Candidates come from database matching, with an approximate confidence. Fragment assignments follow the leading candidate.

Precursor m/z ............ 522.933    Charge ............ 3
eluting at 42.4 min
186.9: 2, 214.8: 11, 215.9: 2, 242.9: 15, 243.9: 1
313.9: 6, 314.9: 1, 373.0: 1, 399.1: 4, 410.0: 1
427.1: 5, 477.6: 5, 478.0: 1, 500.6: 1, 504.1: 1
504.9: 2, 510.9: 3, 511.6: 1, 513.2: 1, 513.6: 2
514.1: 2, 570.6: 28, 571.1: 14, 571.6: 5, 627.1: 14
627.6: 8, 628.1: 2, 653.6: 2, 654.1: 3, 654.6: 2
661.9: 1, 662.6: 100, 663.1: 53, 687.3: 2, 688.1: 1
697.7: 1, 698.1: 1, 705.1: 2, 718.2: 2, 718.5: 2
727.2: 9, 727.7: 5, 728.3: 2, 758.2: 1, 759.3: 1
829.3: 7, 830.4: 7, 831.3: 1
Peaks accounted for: 570.6: y10²⁺, 627.1: y11²⁺, 662.6: y12²⁺, 242.9: b2, 313.9: b3, 427.1: b4, 514.1: b5, 718.2: y13-H2O²⁺, 214.8: a2, 399.1: a4, 727.2: y6 or b7
Sequences that fit: {"LEALSVNLNDHGER": 0.90}
Formula: C65H107N21O24
Calculated monoisotopic mass: 1565.7798 Da
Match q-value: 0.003

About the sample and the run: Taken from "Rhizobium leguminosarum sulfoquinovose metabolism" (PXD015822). The sample originates from Rhizobium cf. leguminosarum. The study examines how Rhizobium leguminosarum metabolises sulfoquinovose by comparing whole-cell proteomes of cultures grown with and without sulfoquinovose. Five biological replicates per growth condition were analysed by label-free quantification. Sample conditions: material: whole cell lysate; treatment: sulfoquinovose. The digesting enzyme was trypsin. These are CID spectra acquired on LTQ Orbitrap Elite. Low-resolution MS/MS; allow 0.5 m/z on fragment masses.